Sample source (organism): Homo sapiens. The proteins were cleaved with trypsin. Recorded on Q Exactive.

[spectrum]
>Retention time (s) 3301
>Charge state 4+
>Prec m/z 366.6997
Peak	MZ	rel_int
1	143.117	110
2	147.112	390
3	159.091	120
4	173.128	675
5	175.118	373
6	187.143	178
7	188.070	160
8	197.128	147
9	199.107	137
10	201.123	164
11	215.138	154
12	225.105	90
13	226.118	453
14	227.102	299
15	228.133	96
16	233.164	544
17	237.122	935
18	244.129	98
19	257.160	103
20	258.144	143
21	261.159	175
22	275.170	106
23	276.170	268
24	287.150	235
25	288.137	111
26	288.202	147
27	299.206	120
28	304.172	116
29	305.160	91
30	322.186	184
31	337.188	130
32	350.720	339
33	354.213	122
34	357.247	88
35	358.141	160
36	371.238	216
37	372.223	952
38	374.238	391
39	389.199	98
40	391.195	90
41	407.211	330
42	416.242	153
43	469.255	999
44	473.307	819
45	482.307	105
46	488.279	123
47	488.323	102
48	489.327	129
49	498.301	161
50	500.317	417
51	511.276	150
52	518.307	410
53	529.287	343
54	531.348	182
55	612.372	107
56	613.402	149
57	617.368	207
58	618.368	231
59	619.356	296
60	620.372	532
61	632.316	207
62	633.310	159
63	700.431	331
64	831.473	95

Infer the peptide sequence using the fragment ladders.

Since the precursor at m/z 366.6997 has charge 4+, its neutral mass is 1462.770 Da.

With water plus a proton (19.018) as the starting point, the y ladder from the C-terminus reads:
y1 147.112: +128.094 = K
y2 275.170: +128.058 = Q
y3 372.223: +97.053 = P
y4 500.317: +128.094 = K
y5 613.402: +113.085 = L/I
y6 700.431: +87.029 = S
y7 831.473: +131.042 = M
Taking the last y ion from MH+ leaves 632.30 = unidentified residues

b series from the N-terminal end, starting value H+ (1.007):
b2 276.170: +275.163 = a gap, perhaps F + K
b3 407.211: +131.041 = M
b5 633.310: +226.099 = a gap, perhaps E + P

These singly charged ions give only part of the sequence: [275.163 Da]M[226.099 Da]MSLKPQK. L is written for L/I.

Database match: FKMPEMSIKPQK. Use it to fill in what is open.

- FK: calculated 275.163, observed 275.163
- PE: calculated 226.095, observed 226.099
Calculated mass 1462.768 Da; observed 1462.770 Da.

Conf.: 99%
Ions assigned: y1 147.11 | y2-H2O 257.16 | y2-NH3 258.14 | y2 275.17 | b2 276.17 | y6^2+ 350.72 | y3-H2O 354.21 | internal MPE 358.14 | y3 372.22 | b3-H2O 389.20 | b3 407.21 | y7^2+ 416.24 | y4-H2O 482.31 | y4 500.32 | y9^2+ 529.29 | y5 613.40 | b5 633.31 | y6 700.43 | y7 831.47